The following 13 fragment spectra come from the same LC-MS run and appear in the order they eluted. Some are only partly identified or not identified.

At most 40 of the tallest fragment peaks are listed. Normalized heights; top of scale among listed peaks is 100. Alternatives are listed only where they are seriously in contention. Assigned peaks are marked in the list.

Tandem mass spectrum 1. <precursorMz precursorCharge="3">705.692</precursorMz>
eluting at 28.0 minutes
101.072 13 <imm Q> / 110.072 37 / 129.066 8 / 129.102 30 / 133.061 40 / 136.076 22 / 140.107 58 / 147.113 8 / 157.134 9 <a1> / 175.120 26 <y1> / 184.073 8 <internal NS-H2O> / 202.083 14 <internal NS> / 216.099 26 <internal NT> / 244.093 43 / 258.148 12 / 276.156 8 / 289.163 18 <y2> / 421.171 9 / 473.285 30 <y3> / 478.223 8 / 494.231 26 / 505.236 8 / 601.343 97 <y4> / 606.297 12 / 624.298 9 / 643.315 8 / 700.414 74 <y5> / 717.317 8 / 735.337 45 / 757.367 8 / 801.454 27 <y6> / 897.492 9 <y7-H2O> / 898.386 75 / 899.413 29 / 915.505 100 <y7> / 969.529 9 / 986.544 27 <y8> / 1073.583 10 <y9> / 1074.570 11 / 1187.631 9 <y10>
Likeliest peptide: K[Propionyl]GNNTANATNSANTVQK[Propionyl]NR
Confidence in the match: toss-up, 60%
Other contenders: [Propionyl]-KGNNTANATNSANTVQK[Propionyl]NR, long shot, 20%
The peaks do not settle the modification site.

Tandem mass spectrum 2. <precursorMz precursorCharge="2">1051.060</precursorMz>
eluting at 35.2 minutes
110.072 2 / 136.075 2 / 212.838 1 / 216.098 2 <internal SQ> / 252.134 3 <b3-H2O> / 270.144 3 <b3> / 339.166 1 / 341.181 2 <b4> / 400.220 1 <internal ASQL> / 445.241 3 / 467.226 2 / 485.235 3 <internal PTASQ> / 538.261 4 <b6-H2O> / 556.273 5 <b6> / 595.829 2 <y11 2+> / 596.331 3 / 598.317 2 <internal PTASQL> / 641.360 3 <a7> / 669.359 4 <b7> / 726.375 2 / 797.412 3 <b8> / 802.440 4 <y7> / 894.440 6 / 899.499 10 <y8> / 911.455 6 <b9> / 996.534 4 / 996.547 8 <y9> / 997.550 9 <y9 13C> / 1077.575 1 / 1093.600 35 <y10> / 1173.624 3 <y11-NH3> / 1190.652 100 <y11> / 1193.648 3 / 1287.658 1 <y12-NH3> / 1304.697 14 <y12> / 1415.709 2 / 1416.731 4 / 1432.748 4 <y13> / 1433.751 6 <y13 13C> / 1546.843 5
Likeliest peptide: APTASQLQNPPPPPSTTK[Propionyl]GR
Confidence in the match: likely, 80%

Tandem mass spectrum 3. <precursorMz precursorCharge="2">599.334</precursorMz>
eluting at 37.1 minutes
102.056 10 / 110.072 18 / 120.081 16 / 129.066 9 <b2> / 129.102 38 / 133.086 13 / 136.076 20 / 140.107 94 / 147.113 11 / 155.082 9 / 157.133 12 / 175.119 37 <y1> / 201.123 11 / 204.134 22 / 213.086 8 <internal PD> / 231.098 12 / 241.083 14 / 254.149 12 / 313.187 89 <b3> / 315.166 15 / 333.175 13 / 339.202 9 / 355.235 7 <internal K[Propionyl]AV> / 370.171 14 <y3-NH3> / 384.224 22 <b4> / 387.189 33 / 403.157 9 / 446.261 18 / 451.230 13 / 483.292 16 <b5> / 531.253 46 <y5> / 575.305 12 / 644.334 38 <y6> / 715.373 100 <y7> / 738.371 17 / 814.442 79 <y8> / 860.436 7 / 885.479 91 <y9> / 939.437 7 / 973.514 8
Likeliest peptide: AGK[Propionyl]AVALGSPDR
Confidence in the match: very likely, 90%
Formula: C51H88N16O17
Calculated monoisotopic mass: 1196.6513 Da
Bonds covered: 7 of 11
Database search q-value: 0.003
Protein's organism: Saccharomyces cerevisiae
Order not fixed by the main ion series: A1-G2, G8-D11

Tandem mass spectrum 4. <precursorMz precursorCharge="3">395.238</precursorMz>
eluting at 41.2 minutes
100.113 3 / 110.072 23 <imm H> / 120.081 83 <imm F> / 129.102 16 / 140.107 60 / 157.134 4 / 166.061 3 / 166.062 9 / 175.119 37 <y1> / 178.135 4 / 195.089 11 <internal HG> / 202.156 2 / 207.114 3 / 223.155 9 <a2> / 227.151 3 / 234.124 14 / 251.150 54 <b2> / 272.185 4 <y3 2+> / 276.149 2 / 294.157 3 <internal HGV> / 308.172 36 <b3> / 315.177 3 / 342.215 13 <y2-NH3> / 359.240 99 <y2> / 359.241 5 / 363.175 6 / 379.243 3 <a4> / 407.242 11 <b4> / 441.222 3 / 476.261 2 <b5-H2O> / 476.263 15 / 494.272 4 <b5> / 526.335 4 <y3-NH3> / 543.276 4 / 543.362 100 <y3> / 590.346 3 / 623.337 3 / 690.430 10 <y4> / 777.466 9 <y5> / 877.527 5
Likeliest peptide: LHGVSFK[Propionyl]K[Propionyl]R
Confidence in the match: very likely, 90%
Formula: C55H90N16O13
Calculated monoisotopic mass: 1182.6873 Da
Bonds covered: 7 of 8
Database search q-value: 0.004
Order not fixed by the main ion series: L1-H2

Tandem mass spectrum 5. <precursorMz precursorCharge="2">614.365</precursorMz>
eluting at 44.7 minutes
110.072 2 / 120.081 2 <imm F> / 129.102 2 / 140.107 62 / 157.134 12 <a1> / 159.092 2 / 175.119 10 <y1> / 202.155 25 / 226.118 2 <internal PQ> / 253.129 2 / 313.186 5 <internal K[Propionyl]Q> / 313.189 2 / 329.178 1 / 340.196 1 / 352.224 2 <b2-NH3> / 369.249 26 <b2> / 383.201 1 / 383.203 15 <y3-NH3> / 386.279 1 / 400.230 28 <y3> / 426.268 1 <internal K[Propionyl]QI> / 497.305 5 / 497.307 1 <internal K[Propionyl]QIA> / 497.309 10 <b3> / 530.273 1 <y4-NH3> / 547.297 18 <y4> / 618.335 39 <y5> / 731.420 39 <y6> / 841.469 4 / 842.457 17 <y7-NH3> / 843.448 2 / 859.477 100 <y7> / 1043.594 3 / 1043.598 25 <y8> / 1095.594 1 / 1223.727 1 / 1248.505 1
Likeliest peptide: K[Propionyl]K[Propionyl]QIAFPQR
Confidence in the match: very likely, 90%
Formula: C57H94N16O14
Calculated monoisotopic mass: 1226.7135 Da
Bonds covered: 7 of 8
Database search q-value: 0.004
Protein's organism: Saccharomyces cerevisiae
Order not fixed by the main ion series: P7-Q8

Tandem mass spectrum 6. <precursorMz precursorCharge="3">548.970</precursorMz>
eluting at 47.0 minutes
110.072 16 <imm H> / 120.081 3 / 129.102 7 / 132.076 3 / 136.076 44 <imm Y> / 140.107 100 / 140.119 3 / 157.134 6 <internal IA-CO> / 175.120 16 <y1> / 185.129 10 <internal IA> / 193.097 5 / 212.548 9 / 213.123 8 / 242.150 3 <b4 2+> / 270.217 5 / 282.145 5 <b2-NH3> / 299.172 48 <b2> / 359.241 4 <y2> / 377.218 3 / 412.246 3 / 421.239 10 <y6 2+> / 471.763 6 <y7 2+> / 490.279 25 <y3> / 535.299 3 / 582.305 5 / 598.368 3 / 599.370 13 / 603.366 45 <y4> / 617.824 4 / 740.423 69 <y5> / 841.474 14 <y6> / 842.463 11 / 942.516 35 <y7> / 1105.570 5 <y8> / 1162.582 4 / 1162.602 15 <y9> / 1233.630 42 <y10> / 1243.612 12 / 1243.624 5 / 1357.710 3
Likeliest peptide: NK[Propionyl]IAGYTTHLMK[Propionyl]R
Confidence in the match: very likely, 90%
Formula: C73H121N21O20S
Calculated monoisotopic mass: 1643.8817 Da
Bonds covered: 11 of 12
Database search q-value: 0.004
Order not fixed by the main ion series: N1-K2

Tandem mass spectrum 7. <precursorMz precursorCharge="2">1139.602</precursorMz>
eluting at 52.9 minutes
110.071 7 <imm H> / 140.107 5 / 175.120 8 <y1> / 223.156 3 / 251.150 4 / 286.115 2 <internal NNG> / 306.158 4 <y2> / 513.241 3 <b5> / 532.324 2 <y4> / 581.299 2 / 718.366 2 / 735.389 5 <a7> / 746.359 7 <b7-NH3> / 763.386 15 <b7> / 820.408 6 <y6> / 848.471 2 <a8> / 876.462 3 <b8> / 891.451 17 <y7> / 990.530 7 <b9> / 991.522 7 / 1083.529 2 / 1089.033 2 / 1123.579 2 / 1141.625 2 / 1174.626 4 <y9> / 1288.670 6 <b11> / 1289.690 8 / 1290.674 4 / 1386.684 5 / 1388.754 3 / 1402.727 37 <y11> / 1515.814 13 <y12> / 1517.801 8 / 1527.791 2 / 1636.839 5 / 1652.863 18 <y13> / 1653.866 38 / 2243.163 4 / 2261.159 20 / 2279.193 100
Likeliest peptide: LNNNGIHINNK[Propionyl]VAC[Carbamidomethyl]QLIMR
Confidence in the match: very likely, 90%
Formula: C96H164N32O28S2
Calculated monoisotopic mass: 2277.1834 Da
Bonds covered: 12 of 18
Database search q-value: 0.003
Order not fixed by the main ion series: L1-G5, C14-Q15

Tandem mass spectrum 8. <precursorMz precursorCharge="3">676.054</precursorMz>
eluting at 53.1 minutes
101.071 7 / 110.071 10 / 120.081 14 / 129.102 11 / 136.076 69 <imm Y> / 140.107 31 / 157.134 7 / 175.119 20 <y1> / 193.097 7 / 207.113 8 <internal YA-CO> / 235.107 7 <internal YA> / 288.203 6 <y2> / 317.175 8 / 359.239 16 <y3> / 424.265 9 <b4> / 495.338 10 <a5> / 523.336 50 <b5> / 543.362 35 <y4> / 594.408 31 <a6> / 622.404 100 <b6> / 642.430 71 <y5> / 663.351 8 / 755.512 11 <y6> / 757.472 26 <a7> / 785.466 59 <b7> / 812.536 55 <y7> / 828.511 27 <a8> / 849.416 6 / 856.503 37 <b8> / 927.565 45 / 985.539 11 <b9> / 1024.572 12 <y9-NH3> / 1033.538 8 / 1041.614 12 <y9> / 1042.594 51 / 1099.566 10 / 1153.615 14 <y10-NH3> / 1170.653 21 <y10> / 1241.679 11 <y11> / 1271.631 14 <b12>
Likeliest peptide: RGPLVVYAEDNGIVK[Propionyl]ALR
Confidence in the match: very likely, 85%
Formula: C91H152N26O26
Calculated monoisotopic mass: 2025.1371 Da
Bonds covered: 13 of 17
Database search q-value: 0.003
Order not fixed by the main ion series: R1-L4, D10-N11

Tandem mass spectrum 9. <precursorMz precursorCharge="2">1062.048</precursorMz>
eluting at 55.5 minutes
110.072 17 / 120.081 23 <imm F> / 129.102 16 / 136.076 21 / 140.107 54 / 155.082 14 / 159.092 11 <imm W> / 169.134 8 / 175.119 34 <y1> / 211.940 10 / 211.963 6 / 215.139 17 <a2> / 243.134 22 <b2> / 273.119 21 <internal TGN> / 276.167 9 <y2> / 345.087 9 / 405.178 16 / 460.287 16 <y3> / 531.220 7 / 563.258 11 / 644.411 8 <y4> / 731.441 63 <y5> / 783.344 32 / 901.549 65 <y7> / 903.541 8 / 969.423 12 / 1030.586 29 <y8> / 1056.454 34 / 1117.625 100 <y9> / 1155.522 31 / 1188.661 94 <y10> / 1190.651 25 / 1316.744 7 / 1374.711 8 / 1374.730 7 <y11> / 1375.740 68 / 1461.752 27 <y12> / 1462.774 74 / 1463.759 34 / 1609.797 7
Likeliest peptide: IETGNFSWASEGISK[Propionyl]K[Propionyl]TR
Confidence in the match: very likely, 90%
Formula: C94H147N25O31
Calculated monoisotopic mass: 2122.0695 Da
Bonds covered: 12 of 17
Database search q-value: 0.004
Protein's organism: Saccharomyces cerevisiae
Order not fixed by the main ion series: I1-E2, T3-F6, G12-I13

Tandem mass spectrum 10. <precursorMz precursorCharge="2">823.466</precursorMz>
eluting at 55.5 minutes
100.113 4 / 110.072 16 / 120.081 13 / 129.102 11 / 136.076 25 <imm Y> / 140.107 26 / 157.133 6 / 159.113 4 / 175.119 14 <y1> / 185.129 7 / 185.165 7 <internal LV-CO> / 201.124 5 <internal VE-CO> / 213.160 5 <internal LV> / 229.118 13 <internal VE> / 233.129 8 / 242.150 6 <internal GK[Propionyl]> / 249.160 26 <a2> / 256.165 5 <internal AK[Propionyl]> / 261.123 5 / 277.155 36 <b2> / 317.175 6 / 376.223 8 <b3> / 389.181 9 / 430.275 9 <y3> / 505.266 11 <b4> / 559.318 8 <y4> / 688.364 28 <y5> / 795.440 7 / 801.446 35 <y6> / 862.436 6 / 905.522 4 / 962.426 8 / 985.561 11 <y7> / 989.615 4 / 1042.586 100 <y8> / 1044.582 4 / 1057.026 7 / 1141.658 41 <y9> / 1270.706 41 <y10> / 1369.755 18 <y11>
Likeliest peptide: YLVEVGK[Propionyl]IEEAK[Propionyl]R
Confidence in the match: very likely, 90%
Formula: C75H124N18O23
Calculated monoisotopic mass: 1644.9087 Da
Bonds covered: 10 of 12
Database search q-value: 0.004
Order not fixed by the main ion series: Y1-L2, A11-K12

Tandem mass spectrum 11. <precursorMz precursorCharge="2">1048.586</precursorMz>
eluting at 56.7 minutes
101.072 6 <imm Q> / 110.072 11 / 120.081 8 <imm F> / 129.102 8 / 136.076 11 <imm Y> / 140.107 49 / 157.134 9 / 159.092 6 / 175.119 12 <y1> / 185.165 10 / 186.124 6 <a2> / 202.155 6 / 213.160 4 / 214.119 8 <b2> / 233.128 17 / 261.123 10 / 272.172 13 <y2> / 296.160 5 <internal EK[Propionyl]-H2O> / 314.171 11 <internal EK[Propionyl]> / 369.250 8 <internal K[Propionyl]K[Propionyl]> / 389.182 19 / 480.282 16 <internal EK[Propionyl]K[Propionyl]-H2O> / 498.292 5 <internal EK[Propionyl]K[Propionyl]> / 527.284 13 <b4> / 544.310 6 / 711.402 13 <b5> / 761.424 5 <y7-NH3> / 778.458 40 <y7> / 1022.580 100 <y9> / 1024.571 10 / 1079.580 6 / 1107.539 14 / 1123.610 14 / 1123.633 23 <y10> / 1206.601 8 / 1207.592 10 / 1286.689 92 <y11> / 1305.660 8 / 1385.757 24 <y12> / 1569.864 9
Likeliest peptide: NVEK[Propionyl]K[Propionyl]VYTPFPPAQLPR
Confidence in the match: very likely, 90%
Formula: C99H154N24O26
Calculated monoisotopic mass: 2095.1466 Da
Bonds covered: 9 of 16
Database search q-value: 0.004
Protein's organism: Saccharomyces cerevisiae
Order not fixed by the main ion series: N1-V2, E3-K4, P9-F10, P11-L15

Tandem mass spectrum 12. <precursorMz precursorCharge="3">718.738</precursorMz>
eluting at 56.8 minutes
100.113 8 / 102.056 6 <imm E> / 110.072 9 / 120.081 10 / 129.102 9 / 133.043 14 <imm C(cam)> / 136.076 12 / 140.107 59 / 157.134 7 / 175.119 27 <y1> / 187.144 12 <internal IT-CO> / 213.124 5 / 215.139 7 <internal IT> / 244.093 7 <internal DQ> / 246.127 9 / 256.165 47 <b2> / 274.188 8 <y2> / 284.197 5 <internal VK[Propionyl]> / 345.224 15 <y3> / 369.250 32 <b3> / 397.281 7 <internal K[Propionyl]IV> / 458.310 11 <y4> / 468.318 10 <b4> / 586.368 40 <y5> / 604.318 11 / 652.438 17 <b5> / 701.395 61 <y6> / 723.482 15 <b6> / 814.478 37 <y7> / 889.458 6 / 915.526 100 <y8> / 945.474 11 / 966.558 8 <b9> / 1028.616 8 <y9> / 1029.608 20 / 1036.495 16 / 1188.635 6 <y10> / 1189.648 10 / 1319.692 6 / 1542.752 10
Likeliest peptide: AK[Propionyl]IVK[Propionyl]AGGEC[Carbamidomethyl]ITLDQLAVR
Confidence in the match: very likely, 90%
Formula: C94H164N26O29S
Calculated monoisotopic mass: 2153.1878 Da
Bonds covered: 15 of 18
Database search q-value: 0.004
Protein's organism: Saccharomyces cerevisiae
Order not fixed by the main ion series: A1-K2, G7-E9

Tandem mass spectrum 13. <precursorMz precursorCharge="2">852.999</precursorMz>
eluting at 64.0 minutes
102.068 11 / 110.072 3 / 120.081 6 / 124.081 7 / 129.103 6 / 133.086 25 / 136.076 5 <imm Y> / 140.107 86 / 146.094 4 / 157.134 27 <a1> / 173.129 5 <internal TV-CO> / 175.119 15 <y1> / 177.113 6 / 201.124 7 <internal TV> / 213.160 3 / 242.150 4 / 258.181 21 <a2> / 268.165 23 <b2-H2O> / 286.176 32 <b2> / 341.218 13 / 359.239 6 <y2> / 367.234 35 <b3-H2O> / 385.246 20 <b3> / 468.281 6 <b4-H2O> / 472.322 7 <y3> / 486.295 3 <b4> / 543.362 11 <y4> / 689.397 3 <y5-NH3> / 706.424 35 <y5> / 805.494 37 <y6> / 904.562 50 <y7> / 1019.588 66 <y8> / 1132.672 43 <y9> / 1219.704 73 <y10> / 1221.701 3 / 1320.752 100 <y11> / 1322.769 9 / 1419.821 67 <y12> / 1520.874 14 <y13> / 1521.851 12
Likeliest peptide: K[Propionyl]TVTSLDVVYALK[Propionyl]R
Confidence in the match: likely, 80%
Other contenders: [Propionyl]-KTVTSLDVVYALK[Propionyl]R, long shot, 10%
The peaks do not settle the modification site.
Protein's organism: Saccharomyces cerevisiae

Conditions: The sample is from Saccharomyces cerevisiae. Histones extracted with acidified ethanol and processed by filter-aided sample preparation; peptides separated on home-made C18 column, 56-min acetonitrile gradient, Easy nLC-1000 with Q Exactive HF, data-dependent top-15 HCD. The proteins underwent trypsin digestion. The mass spectrometer used for acquisition was Q Exactive HF.